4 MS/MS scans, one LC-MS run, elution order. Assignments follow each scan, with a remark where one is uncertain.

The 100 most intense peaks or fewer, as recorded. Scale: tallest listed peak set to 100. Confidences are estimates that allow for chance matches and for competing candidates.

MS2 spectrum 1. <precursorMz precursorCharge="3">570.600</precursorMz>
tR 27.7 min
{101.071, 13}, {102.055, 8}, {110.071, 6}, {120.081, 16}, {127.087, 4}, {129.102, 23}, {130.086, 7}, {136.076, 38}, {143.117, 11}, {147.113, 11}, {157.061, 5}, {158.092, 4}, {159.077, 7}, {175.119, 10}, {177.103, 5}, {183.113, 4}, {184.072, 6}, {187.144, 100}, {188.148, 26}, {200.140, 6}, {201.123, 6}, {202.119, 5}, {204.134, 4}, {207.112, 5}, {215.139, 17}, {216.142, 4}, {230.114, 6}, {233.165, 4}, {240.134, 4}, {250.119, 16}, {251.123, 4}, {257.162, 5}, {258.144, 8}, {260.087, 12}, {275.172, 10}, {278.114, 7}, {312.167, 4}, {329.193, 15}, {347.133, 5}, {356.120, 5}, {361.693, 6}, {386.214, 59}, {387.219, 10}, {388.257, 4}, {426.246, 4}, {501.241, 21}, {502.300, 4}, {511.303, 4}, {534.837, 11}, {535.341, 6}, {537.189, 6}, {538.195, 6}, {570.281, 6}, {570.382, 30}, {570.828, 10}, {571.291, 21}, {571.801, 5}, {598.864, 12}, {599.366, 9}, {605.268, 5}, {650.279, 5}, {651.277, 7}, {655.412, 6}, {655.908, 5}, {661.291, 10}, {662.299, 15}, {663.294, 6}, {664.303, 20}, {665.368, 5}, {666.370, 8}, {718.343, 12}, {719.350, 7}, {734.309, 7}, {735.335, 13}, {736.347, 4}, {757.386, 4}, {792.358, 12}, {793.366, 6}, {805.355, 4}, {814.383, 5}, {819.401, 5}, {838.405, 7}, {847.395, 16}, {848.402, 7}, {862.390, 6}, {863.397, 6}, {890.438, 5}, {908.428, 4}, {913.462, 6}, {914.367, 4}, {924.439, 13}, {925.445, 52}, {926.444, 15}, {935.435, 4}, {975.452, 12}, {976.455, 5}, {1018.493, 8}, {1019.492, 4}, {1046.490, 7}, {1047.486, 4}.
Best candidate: no reliable match

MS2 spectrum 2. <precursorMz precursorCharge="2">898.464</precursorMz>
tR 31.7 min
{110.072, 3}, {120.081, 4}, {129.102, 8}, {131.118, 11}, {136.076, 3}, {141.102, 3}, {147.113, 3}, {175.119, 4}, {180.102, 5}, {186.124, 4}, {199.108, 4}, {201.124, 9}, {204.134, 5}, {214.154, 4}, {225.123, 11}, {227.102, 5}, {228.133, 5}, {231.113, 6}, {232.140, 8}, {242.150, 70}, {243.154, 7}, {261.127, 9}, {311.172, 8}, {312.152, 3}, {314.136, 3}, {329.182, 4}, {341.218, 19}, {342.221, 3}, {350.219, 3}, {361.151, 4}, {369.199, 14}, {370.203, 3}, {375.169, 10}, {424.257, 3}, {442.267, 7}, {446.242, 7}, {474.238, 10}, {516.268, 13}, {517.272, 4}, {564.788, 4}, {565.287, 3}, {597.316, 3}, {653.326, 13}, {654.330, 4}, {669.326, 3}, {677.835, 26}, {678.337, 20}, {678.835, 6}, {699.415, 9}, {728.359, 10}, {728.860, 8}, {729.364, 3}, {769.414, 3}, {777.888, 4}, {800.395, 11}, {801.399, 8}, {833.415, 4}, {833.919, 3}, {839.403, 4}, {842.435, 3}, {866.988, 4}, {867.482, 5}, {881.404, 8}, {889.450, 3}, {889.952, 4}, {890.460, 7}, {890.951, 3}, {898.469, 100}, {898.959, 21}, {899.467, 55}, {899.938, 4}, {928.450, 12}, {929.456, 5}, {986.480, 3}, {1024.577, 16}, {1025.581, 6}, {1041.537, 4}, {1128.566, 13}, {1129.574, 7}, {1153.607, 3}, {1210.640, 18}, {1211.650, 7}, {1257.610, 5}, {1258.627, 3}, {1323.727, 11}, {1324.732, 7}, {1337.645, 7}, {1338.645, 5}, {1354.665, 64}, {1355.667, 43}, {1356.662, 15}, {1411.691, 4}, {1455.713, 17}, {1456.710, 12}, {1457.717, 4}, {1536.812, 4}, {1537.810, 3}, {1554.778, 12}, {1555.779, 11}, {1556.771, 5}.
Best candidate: IQVTPESLQFHFH[Carbamidomethyl]R
Assignment confidence: more likely than not
Fragment annotation:
precursor++	898.469
b2	242.150
y10	1354.665
y10 M+1	1355.667
y10++	677.835
y10++ M+1	678.337
b3	341.218
y11	1455.713
y10 M+2	1356.662
y2	369.199
y4	653.326
y8	1128.566
y3	516.268
y12	1554.778
y6	928.450
y11 M+1	1456.710
y12 M+1	1555.779
b2-NH3	225.123
y5	800.395
y11++	728.359
int VT	201.124
y5 M+1	801.399
y11++ M+1	728.860
int QVT-H2O	311.172
b2 M+1	243.154
y8 M+1	1129.574
precursor-NH3++ M+1	890.460
b4	442.267
y10-NH3	1337.645
y10++ M+2	678.835
y6 M+1	929.456
y9	1257.610
int PE	227.102
y12 M+2	1556.771
y10-NH3 M+1	1338.645
int QV	228.133
y1	175.119
int QVT	329.182
precursor-NH3++	889.952
y3 M+1	517.272
y8++	564.788
y12++	777.888
a2	214.154
y7	1041.537
y13-NH3++	833.415
y11 M+2	1457.717
Imm-F	120.081
y4 M+1	654.330
int TP	199.108
b3 M+1	342.221
y8++ M+1	565.287
y10-NH3++	669.326
b4-H2O	424.257
y13-NH3++ M+1	833.919
Imm-H	110.072
y11++ M+2	729.364
int PES	314.136
y2 M+1	370.203

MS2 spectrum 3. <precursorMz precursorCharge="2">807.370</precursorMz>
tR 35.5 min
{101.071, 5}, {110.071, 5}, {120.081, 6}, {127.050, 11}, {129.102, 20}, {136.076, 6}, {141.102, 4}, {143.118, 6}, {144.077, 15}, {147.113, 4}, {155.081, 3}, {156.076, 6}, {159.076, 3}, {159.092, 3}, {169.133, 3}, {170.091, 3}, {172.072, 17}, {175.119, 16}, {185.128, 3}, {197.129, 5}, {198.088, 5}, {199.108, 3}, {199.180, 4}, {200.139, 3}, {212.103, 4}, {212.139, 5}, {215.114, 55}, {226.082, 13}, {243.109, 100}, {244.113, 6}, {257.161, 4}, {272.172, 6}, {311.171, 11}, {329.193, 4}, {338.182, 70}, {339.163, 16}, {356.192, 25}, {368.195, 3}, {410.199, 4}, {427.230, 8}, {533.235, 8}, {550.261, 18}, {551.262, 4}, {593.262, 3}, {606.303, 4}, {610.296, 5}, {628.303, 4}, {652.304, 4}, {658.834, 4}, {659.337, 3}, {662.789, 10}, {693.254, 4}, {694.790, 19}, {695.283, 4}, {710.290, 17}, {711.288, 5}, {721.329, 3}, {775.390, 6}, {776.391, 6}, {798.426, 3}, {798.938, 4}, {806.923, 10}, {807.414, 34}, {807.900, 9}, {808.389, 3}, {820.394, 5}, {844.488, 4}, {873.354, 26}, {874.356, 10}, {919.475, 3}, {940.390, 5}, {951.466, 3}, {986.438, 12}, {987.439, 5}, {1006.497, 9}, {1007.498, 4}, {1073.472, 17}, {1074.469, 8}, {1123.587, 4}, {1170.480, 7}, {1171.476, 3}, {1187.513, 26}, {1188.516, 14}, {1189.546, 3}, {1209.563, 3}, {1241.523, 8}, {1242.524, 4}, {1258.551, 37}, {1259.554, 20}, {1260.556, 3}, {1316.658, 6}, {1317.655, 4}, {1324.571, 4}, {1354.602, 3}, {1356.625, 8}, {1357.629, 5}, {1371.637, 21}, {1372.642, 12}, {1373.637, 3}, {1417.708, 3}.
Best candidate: [Carbamidomethyl]-NALANSLYC[Carbamidomethyl]PDYR
Assignment confidence: highly likely
Modifications: carbamidomethylation on the N-terminus and carbamidomethylation on C9
Fragment annotation:
b2	243.109
y2	338.182
a2	215.114
y10	1258.551
y9	1187.513
y6	873.354
b3	356.192
y11	1371.637
y10 M+1	1259.554
y4	550.261
y8	1073.472
b1	172.072
y5	710.290
b3-NH3	339.163
y1	175.119
a1	144.077
y9 M+1	1188.516
b2-NH3	226.082
y7	986.438
y11 M+1	1372.642
y6 M+1	874.356
b4	427.230
y4-NH3	533.235
y8 M+1	1074.469
y10-NH3	1241.523
y9-NH3	1170.480
Imm-Y	136.076
b2 M+1	244.113
y7 M+1	987.439
y5 M+1	711.288
b6-H2O	610.296
b6	628.303
y4 M+1	551.262
y10-NH3 M+1	1242.524
b4-NH3	410.199
y10 M+2	1260.556
y11-NH3	1354.602
int AL	185.128
y9-NH3 M+1	1171.476
y11 M+2	1373.637

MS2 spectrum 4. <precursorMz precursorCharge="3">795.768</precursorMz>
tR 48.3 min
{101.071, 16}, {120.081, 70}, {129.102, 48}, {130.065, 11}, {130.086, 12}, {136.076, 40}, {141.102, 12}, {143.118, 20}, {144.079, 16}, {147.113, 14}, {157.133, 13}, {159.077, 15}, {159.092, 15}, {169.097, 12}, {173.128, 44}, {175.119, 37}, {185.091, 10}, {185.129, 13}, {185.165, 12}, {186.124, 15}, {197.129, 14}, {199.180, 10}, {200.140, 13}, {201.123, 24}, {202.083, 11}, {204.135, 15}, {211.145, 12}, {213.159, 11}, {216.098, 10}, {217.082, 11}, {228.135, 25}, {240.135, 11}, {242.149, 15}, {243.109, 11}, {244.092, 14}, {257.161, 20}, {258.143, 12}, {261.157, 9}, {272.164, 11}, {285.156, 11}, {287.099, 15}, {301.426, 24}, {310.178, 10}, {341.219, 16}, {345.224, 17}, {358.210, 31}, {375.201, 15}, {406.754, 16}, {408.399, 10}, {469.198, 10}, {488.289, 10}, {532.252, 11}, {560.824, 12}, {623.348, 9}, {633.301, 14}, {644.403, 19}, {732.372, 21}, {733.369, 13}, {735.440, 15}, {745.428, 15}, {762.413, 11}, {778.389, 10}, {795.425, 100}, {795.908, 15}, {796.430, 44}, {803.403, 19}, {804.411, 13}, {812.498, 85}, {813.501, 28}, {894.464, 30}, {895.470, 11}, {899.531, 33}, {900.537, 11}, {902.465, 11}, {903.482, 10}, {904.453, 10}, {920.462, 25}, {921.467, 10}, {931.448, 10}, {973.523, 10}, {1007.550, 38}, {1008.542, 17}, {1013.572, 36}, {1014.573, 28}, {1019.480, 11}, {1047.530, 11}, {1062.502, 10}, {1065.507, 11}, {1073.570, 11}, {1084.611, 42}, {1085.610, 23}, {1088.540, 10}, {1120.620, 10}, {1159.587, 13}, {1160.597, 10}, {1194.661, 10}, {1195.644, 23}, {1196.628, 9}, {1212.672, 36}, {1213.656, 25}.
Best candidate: SIDNGVFVQLVQANSPASLVGLR via the M+1 peak
Assignment confidence: more likely than not
Next best: SIDN[Deamidated]GVFVQLVQANSPASLVGLR [less likely]
The extra dalton could be deamidation or an isotope peak.
Fragment annotation (top candidate):
y8	812.498
Imm-F	120.081
a2	173.128
y11	1084.611
y1	175.119
y10	1013.572
y12	1212.672
y9	899.531
y10 M+1	1014.573
y8 M+1	813.501
b2	201.123
y12-NH3	1195.644
y11 M+1	1085.610
y6	644.403
y3	345.224
int VQL	341.219
y8++	406.754
Imm-Q	101.071
int FVQ	375.201
int DNG	287.099
y9 M+1	900.537
b5-H2O	469.198
y12-H2O	1194.661
int FVQL	488.289

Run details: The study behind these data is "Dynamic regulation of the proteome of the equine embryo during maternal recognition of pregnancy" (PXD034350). Taxonomy: Equus caballus. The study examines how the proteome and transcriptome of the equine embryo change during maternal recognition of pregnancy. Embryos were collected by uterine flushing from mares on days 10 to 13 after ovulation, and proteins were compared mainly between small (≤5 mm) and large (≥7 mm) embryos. The sample: material: embryo (conceptus). Digestion of the proteins employed trypsin. Which instrument and fragmentation? Q Exactive HF and HCD.